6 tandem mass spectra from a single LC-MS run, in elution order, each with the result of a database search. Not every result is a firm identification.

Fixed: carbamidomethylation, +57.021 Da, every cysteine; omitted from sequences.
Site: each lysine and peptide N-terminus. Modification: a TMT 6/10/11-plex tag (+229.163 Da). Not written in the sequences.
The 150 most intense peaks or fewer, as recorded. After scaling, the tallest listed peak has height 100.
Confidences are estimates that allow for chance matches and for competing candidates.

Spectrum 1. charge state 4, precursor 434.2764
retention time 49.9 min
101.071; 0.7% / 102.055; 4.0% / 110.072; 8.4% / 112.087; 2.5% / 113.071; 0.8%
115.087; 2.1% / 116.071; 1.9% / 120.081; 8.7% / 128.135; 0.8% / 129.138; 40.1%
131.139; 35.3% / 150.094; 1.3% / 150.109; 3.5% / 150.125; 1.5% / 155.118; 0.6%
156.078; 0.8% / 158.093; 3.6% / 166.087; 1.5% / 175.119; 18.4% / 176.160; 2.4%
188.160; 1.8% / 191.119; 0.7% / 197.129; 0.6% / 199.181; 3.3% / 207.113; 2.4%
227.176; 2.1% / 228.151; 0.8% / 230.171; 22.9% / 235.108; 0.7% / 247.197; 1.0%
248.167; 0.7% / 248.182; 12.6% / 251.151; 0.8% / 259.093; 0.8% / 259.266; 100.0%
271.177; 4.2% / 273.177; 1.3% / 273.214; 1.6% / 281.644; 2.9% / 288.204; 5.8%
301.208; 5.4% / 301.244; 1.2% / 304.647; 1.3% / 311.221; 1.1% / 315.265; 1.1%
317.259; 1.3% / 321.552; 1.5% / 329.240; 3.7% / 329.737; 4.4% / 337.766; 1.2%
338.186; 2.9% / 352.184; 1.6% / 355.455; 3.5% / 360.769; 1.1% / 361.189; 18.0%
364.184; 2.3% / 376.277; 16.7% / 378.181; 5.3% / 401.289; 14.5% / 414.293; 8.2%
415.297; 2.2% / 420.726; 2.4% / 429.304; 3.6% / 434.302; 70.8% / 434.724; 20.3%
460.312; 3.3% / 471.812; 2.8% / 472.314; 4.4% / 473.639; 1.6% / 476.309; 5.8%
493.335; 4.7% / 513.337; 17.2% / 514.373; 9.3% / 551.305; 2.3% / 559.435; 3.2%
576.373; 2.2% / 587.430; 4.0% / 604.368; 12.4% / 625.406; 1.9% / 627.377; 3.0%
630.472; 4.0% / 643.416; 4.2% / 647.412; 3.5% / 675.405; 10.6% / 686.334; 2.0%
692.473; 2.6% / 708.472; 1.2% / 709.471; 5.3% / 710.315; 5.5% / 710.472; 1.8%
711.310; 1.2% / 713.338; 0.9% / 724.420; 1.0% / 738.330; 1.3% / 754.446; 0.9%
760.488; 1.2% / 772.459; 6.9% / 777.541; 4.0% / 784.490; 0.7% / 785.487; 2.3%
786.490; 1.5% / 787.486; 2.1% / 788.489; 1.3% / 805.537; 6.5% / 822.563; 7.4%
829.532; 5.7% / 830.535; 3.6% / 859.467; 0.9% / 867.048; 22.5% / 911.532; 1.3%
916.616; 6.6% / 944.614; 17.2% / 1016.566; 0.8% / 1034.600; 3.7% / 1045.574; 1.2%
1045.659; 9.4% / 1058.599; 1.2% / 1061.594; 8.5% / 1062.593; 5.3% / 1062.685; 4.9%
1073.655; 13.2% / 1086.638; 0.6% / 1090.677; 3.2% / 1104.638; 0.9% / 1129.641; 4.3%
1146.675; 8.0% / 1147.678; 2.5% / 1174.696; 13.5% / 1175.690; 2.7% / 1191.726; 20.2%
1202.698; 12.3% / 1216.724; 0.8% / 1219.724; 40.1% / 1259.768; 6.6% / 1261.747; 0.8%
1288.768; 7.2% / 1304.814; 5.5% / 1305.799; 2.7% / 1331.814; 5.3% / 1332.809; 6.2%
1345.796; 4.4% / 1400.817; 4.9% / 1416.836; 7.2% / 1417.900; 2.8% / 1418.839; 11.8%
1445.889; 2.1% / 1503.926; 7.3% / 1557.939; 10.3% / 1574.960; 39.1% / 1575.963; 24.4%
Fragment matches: 1219.724 b6, 129.138 reporter ion, 131.139 reporter ion, 230.171 intact tag, 867.048 p++, 1191.726 a6, 175.119 y1, 944.614 b4-NH3, 401.289 y3, 1073.655 b5-NH3, 1202.698 b6-NH3, 514.373 y4, 120.081 immonium F, 1146.675 y9, 772.459 y6, 805.537 b3, 1332.809 b7, 288.204 y2, 1304.814 a7, 1062.685 a5, 329.737 b2++, 472.314 b4-H2O++, 1129.641 y9-NH3, 271.177 y2-NH3, 643.416 y5, 587.430 b1, 630.472 a2, 777.541 a3, 102.055 immonium E, 158.093 y1-NH3, 559.435 a1, 1090.677 b5, 1417.900 a8, 1147.678 y9 M+1, 112.087 immonium R-NH3, 1445.889 b8, 625.406 y5-H2O, 911.532 y7-NH3, 1058.599 y8-NH3, 754.446 y6-H2O, 128.135 reporter ion
Sequence: KAFREEILIR selected as M+1
Confidence: 0.99
Molecular formula: C74[13C]8H139N19[15N]2O19 | Calculated monoisotopic mass: 1732.0765 Da | Cleavages seen: 9 of 9 | From protein: ATP-dependent protease PrkA (prkA, P39134) | Species: Bacillus subtilis | Precursor neutral mass: 1733.076 Da (M+1 peak) | Order not fixed by the main ion series: none

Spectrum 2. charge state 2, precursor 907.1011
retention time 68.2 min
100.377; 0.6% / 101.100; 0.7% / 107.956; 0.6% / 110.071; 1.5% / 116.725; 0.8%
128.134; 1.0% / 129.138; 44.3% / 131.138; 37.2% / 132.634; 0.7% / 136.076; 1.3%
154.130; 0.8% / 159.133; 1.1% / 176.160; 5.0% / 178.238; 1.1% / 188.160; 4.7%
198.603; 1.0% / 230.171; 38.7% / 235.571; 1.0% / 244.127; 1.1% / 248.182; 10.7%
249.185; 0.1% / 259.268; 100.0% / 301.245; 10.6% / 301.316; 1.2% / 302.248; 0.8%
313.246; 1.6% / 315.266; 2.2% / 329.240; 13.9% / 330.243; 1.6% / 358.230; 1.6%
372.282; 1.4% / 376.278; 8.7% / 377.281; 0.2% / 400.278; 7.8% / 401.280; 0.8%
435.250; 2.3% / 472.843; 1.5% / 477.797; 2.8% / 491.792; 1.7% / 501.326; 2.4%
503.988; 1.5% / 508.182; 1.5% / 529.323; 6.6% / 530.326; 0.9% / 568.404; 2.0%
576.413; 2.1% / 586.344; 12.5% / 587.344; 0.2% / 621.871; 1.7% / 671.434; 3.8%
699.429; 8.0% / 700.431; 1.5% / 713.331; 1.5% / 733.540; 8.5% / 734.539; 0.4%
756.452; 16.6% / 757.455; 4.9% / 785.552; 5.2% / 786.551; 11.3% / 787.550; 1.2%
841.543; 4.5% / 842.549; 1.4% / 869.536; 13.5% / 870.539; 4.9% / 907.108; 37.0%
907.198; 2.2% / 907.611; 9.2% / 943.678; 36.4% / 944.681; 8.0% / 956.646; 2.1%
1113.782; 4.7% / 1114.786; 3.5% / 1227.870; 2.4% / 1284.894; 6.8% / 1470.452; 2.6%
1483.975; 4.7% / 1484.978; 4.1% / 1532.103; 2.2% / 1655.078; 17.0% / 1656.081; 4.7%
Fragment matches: 129.138 reporter ion, 230.171 intact tag, 131.138 reporter ion, 943.678 y4, 756.452 b6, 329.240 b1, 869.536 b7, 586.344 b4, 301.245 a1, 376.278 y1, 733.540 y2, 699.429 b5, 944.681 y4 M+1, 400.278 b2, 529.323 b3, 757.455 b6 M+1, 870.539 b7 M+1, 1113.782 y6, 1483.975 y10, 841.543 a7, 1484.978 y10 M+1, 671.434 a5, 1114.786 y6 M+1, 501.326 a3, 568.404 int PIK, 330.243 b1 M+1, 700.431 b5 M+1, 842.549 a7 M+1, 372.282 a2, 128.134 reporter ion, 530.326 b3 M+1, 401.280 b2 M+1, 302.248 a1 M+1, 734.539 y2 M+1, 377.281 y1 M+1, 587.344 b4 M+1
Sequence: VAEGLGLPIKK selected as M+1
Confidence: 0.99
Molecular formula: C76[13C]12H153N16[15N]3O20 | Calculated monoisotopic mass: 1811.1853 Da | Cleavages seen: 9 of 10 | From protein: Vegetative catalase (katA, P26901) | Species: Bacillus subtilis | Precursor neutral mass: 1812.188 Da (M+1 peak) | Order not fixed by the main ion series: P8-I9

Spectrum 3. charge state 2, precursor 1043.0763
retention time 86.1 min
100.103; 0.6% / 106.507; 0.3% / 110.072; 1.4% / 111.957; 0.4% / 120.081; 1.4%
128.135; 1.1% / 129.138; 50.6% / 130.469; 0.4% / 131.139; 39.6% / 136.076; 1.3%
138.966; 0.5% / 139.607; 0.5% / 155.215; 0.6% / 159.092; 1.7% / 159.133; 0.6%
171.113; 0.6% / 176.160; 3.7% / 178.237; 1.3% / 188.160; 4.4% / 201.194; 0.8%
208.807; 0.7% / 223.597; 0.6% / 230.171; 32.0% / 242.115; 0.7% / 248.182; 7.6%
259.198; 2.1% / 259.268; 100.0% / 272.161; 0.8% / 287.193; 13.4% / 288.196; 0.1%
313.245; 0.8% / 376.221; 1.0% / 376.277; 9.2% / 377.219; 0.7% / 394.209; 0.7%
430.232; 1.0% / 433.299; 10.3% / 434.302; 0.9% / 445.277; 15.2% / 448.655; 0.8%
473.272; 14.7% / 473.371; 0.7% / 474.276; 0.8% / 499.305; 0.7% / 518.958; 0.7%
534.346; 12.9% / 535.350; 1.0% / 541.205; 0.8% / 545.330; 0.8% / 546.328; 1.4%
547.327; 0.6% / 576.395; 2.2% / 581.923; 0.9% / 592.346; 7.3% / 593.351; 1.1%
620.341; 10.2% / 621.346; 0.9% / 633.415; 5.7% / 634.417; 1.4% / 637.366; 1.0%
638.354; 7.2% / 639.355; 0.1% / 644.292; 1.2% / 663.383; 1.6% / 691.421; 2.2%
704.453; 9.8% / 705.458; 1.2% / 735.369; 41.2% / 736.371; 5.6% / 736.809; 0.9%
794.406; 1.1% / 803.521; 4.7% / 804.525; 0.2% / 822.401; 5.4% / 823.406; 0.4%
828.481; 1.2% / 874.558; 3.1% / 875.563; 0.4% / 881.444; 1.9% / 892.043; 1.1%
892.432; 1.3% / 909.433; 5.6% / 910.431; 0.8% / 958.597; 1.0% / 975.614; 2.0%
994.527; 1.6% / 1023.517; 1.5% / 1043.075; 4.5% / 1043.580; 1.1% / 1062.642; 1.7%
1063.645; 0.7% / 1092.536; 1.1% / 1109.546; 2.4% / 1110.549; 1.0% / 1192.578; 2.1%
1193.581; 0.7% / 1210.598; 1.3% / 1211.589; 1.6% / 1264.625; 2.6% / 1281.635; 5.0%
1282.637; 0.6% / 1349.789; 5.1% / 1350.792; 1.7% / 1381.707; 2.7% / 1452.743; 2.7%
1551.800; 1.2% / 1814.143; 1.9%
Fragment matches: 129.138 reporter ion, 735.369 b4, 131.139 reporter ion, 230.171 intact tag, 445.277 a2, 473.272 b2, 287.193 b1, 534.346 y3, 433.299 y2, 620.341 b3, 704.453 y5, 376.277 y1, 592.346 a3, 633.415 y4, 736.371 b4 M+1, 909.433 b6, 822.401 b5, 1349.789 y12, 1281.635 b10, 803.521 y6, 874.558 y7, 1109.546 b8, 1192.578 b9-H2O, 259.198 a1, 975.614 y8, 881.444 a6, 1062.642 y9, 159.092 immonium W, 1350.792 y12 M+1, 120.081 immonium F, 634.417 y4 M+1, 1210.598 b9, 705.458 y5 M+1, 128.135 reporter ion, 593.351 a3 M+1, 794.406 a5, 535.350 y3 M+1, 1110.549 b8 M+1, 621.346 b3 M+1, 434.302 y2 M+1, 272.161 int TAV, 474.276 b2 M+1, 910.431 b6 M+1, 1063.645 y9 M+1, 1193.581 b9-H2O M+1, 171.113 int AV, 1282.637 b10 M+1, 875.563 y7 M+1, 823.406 b5 M+1, 804.525 y6 M+1, 288.196 b1 M+1
Sequence: GWFN(+0.98)SSLSTAVAVTGK selected as M+1
Confidence: 0.90
Molecular formula: C89[13C]8H152N20[15N]2O28 | Calculated monoisotopic mass: 2083.1356 Da | Cleavages seen: 15 of 15 | From protein: Isoleucine--tRNA ligase (ileS, Q45477) | Species: Bacillus subtilis | Precursor neutral mass: 2084.138 Da (M+1 peak) | Order not fixed by the main ion series: none

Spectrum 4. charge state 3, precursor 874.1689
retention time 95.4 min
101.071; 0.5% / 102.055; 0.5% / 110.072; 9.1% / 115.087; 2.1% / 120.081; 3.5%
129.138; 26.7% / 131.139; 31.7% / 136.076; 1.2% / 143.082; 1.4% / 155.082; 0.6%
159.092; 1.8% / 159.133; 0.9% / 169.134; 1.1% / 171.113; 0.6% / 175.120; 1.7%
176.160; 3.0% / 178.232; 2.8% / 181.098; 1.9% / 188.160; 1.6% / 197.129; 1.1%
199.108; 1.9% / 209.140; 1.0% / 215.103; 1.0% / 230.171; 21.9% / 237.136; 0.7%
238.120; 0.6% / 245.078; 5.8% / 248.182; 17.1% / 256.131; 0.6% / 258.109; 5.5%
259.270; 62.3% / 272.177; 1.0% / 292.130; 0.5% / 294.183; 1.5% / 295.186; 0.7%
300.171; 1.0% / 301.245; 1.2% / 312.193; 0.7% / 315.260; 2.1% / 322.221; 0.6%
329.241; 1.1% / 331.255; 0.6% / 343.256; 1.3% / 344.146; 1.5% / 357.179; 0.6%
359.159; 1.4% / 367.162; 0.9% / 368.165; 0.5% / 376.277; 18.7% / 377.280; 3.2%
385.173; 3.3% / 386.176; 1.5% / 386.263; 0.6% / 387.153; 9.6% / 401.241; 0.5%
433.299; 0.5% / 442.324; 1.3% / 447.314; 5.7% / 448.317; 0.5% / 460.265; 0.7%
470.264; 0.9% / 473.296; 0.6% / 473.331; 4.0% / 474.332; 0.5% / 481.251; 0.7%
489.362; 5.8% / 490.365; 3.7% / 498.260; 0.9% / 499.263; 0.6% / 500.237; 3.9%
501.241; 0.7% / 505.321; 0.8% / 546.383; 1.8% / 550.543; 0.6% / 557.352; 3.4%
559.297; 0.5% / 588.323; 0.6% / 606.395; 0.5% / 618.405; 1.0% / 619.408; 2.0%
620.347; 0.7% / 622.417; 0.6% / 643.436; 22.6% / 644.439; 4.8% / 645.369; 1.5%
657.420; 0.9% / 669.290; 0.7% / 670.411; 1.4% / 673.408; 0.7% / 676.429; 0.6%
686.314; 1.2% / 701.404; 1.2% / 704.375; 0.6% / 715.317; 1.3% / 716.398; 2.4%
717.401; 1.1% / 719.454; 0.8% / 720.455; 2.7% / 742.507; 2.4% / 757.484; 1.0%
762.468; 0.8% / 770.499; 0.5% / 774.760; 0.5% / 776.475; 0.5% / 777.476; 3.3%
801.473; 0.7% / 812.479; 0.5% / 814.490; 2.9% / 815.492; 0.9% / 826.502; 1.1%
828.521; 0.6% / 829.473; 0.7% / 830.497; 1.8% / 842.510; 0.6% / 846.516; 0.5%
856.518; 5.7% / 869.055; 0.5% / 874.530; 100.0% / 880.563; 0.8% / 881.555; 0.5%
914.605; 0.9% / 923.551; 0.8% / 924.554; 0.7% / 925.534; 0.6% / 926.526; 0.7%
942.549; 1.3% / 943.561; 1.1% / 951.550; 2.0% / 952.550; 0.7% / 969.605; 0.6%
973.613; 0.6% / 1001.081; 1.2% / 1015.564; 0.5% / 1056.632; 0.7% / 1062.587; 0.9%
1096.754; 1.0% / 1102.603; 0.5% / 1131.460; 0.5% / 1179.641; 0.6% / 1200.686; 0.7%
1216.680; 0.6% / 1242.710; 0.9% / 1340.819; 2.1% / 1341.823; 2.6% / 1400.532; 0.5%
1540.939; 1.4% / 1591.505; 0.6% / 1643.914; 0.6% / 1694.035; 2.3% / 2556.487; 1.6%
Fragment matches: 131.139 reporter ion, 129.138 reporter ion, 230.171 intact tag, 120.081 immonium F, 557.352 b3, 1341.823 b8 M+1, 1340.819 b8, 175.120 y1, 1540.939 b10, 442.324 b2, 301.245 a1, 329.241 b1, 300.171 y3-NH3, 914.605 b4, 762.468 b10-NH3++, 606.395 b7++, 1102.603 y12-CH4SO, 102.055 immonium E, 559.297 y7
Sequence: VLDKPISELSFLM(+15.99)IGAGGAAR selected as M+1
Confidence: 0.50
Precursor neutral mass: 2619.485 Da (M+1 peak)

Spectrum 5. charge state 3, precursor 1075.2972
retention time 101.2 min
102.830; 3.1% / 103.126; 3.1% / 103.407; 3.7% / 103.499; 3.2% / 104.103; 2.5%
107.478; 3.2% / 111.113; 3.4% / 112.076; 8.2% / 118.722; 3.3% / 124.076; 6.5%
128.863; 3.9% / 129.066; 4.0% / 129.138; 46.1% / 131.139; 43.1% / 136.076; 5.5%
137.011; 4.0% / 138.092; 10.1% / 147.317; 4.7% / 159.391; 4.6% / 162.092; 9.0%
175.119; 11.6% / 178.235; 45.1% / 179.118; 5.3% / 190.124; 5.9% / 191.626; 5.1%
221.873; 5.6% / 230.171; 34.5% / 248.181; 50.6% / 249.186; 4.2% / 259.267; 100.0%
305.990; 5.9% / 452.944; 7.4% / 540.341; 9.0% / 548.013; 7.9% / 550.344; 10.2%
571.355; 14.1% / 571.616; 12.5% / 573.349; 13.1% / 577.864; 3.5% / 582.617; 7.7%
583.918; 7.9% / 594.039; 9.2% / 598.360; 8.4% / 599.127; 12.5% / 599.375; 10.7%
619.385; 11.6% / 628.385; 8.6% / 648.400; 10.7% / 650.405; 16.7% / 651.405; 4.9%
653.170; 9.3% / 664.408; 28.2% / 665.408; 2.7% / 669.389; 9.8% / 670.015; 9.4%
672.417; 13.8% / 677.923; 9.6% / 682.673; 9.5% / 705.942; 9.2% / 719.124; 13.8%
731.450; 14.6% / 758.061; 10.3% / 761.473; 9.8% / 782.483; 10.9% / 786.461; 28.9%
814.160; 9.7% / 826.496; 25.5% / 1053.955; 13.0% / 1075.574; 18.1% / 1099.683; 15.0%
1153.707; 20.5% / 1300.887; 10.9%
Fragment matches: 129.138 reporter ion, 131.139 reporter ion, 230.171 intact tag, 786.461 b5, 664.408 b8++, 826.496 b11++, 1099.683 y11, 571.355 y5-H2O, 672.417 b4, 573.349 b3, 175.119 y1, 550.344 y11++, 598.360 y12-H2O++
Sequence: LETVNPSKPLNPM(+15.99)INAGALVVTSLIR selected as M+2
Confidence: 0.80
Precursor neutral mass: 3222.870 Da (M+2 peak)

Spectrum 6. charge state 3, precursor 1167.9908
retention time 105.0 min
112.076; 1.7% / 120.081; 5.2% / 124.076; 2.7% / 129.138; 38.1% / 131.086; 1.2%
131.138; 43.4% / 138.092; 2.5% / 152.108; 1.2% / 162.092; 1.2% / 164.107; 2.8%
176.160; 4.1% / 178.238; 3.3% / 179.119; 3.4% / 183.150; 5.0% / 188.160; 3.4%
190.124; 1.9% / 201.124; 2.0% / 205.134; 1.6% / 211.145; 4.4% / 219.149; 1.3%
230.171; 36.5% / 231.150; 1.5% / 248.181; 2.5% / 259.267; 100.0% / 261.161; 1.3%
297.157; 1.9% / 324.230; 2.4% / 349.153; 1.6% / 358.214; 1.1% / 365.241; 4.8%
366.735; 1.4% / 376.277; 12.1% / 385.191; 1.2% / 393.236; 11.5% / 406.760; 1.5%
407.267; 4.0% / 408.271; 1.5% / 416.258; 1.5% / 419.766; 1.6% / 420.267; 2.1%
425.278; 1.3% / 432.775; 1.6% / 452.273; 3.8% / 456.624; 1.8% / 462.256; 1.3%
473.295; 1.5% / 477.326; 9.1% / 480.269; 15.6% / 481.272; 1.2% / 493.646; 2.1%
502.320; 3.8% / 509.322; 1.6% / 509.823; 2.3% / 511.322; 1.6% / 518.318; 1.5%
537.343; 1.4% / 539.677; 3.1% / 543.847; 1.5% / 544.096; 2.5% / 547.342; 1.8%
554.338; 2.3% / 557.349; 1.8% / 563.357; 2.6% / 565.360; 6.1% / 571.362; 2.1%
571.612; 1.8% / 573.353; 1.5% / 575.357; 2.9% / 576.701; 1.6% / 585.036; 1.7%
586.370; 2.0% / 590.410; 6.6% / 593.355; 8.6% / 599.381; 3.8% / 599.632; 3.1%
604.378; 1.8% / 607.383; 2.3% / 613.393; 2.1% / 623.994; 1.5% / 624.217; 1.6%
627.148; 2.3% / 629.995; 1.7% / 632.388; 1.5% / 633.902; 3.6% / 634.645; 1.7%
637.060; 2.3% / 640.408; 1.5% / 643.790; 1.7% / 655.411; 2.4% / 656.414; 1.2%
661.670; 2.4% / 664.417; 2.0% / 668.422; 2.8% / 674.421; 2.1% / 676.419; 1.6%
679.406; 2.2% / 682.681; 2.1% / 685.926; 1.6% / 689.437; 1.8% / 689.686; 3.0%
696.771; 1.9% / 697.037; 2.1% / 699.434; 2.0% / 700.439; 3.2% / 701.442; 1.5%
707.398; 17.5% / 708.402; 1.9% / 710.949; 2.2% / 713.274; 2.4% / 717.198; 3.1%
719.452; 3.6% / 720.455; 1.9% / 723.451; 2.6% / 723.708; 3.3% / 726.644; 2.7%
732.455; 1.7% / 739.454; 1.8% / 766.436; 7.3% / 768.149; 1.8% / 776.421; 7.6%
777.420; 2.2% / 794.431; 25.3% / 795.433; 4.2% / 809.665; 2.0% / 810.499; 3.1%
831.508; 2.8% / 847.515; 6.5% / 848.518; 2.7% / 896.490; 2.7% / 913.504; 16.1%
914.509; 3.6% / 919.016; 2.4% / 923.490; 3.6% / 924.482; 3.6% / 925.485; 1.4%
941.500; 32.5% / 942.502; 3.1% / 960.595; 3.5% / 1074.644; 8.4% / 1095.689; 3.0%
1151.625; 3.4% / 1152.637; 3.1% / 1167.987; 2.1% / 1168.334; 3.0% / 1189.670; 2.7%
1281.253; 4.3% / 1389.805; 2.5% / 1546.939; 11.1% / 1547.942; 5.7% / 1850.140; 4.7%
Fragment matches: 131.138 reporter ion, 129.138 reporter ion, 230.171 intact tag, 941.500 b6, 794.431 b5, 707.398 b4, 913.504 a6, 480.269 b2, 376.277 y1, 393.236 b1, 1546.939 y9, 477.326 y2, 593.355 b3, 1074.644 y7, 776.421 b5-H2O, 766.436 a5, 590.410 y3, 847.515 y5, 565.360 a3, 1547.942 y9 M+1, 120.081 immonium F, 365.241 a1, 795.433 b5 M+1, 452.273 a2, 719.452 y4, 914.509 a6 M+1, 924.482 b6-NH3, 923.490 b6-H2O, 960.595 y6, 942.502 b6 M+1, 1189.670 y8, 848.518 y5 M+1, 324.230 int PIL, 679.406 a4, 777.420 b5-H2O M+1, 720.455 y4 M+1, 708.402 b4 M+1, 349.153 int NSF, 701.442 y4-H2O, 925.485 b6-NH3 M+1, 462.256 b2-H2O, 425.278 int PILT, 481.272 b2 M+1, 358.214 int FPI
Sequence: YSLNSFPILTLSVSSDKDNLQELTK selected as M+2
Confidence: 0.99
Molecular formula: C149[13C]12H262N33[15N]3O49 | Calculated monoisotopic mass: 3498.9430 Da | Cleavages seen: 15 of 24 | From protein: Swarming motility protein SwrC (swrC, O31501) | Species: Bacillus subtilis | Precursor neutral mass: 3500.951 Da (M+2 peak) | Order not fixed by the main ion series: P7-D16

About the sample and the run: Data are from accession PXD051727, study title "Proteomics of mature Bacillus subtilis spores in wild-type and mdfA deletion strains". This sample is of Bacillus subtilis PY79 origin. The sample: strain: PY79; material: mature spores; extract: high pH reversed-phase peptide fraction; fraction: 7. The peptides result from digestion with trypsin. Source instrument: Orbitrap Fusion.